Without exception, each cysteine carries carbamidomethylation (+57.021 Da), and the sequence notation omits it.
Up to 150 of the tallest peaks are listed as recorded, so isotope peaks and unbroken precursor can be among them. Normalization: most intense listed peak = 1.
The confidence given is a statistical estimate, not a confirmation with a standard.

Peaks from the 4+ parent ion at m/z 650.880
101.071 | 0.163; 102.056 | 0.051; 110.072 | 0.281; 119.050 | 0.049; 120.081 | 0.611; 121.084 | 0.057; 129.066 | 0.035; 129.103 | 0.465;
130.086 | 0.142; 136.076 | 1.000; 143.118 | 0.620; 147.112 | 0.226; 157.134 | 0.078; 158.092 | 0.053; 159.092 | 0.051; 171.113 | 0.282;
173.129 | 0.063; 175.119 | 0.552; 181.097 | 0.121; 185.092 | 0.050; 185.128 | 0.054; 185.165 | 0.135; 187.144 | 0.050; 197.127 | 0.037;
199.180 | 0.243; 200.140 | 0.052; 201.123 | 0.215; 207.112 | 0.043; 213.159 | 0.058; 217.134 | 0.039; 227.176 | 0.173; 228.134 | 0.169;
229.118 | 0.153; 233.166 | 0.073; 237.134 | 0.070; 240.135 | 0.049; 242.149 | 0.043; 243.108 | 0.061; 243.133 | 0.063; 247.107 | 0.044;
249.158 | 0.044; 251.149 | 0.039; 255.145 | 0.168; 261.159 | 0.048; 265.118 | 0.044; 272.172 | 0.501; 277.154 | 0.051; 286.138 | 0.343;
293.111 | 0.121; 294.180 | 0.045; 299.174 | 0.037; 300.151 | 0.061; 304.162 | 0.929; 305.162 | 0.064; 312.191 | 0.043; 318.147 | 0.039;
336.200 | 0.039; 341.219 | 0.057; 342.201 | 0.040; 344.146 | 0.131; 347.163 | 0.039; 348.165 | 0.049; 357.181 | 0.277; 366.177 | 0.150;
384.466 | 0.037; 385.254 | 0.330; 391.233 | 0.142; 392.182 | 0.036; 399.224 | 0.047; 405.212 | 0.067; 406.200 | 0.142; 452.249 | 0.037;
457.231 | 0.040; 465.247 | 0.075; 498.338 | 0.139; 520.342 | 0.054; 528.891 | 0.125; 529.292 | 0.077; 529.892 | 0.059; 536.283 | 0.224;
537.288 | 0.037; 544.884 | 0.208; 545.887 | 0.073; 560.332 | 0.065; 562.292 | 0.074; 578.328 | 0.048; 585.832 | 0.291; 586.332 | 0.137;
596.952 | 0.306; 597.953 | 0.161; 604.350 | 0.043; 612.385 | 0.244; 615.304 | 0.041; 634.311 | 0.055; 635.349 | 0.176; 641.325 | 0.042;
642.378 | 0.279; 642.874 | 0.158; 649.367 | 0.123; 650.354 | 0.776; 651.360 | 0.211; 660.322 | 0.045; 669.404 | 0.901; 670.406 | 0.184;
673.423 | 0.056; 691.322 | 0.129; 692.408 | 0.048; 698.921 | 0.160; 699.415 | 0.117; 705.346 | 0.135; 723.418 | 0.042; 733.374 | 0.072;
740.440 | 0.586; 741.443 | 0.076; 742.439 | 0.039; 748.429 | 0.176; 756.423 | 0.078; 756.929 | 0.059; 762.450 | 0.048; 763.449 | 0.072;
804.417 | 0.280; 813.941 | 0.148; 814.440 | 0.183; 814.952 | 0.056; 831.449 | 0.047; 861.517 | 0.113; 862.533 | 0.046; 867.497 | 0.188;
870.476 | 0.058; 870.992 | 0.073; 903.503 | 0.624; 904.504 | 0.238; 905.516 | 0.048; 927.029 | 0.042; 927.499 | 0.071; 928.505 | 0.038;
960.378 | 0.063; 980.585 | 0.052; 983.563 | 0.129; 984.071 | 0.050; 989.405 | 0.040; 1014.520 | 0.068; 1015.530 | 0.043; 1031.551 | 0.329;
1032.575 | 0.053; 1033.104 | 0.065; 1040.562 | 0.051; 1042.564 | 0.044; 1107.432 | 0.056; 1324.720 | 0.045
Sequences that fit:
1) AVEVHVLLLDDLLLLLQRQDER 90%
Modified residues: none
Backbone bonds with an ion: 15 of 21
Ion assignments: immonium Q (101.071), immonium E (102.056), immonium H (110.072), a2 (143.118), y1-NH3 (158.092), b2 (171.113), y1 (175.119), y4-H2O(2+) (265.118), b3 (300.151), y2 (304.162), y2 13C (305.162), VHV internal (336.200), LLD internal (342.201), LDD internal (344.146), EVH-H2O internal (348.165), EVH internal (366.177), b4 (399.224), LLDD internal (457.231), VEVH internal (465.247), y8(2+) (529.292), b5 (536.283), b5 13C (537.288), y9(2+) (585.832), y9(2+) 13C (586.332), b6 (635.349), y10(2+) (642.378), y11(2+) (698.921), b7 (748.429), y12(2+) (756.423), y12(2+) 13C (756.929), b14-H2O(2+) (763.449), y13(2+) (813.941), y13(2+) 13C (814.440), b8 (861.517), parent(3+) (867.497), y14(2+) (870.476), y15(2+) (927.029), y16(2+) (983.563), y16(2+) 13C (984.071), y17(2+) (1033.104), y8-NH3 (1040.562)

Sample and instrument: organism=Homo sapiens. Recorded for this sample: material: primary fibroblasts; treatment: interleukin 1-beta; extract: cytoplasmic fraction; method: Q Exactive, data-dependent, label-free. Protein digestion was performed with trypsin. Dissociation method: HCD.